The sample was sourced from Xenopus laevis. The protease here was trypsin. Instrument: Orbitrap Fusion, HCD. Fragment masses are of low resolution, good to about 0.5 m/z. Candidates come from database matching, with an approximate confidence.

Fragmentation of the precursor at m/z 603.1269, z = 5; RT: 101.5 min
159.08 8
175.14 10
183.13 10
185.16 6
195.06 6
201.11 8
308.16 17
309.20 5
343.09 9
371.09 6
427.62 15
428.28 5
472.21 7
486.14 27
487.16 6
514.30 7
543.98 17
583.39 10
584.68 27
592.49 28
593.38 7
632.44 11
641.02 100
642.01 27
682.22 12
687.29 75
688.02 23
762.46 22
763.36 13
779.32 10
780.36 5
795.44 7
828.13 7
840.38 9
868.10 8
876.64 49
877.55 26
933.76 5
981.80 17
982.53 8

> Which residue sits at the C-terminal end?
R = arginine.

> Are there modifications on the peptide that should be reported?
Nope.

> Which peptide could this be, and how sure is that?
ASPSSVDPVIPPIPMNEPPPGFRDILLR, probability 0.99

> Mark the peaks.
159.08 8 b2+
175.14 10 y1+
183.13 10 unassigned
185.16 6 unassigned
195.06 6 unassigned
201.11 8 y3++
308.16 17 unassigned
309.20 5 unassigned
343.09 9 b4+
371.09 6 unassigned
427.62 15 unassigned
428.28 5 unassigned
472.21 7 unassigned
486.14 27 unassigned
487.16 6 unassigned
514.30 7 y4+
543.98 17 y9++
583.39 10 unassigned
584.68 27 y15+++
592.49 28 y10++
593.38 7 unassigned
632.44 11 unassigned
641.02 100 y11++
642.01 27 unassigned
682.22 12 unassigned
687.29 75 y18+++
688.02 23 unassigned
762.46 22 y13++
763.36 13 unassigned
779.32 10 unassigned
780.36 5 unassigned
795.44 7 unassigned
828.13 7 y14++
840.38 9 b9+
868.10 8 unassigned
876.64 49 y15++
877.55 26 unassigned
933.76 5 unassigned
981.80 17 y17++
982.53 8 unassigned

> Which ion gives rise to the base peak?
The peak at m/z 641.02 is y11++: the last 11 residues (PPPGFRDILLR), charge 2+.

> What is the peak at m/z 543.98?
The signal at m/z 543.98 is annotated y9++: the last 9 residues (PGFRDILLR), charge 2+.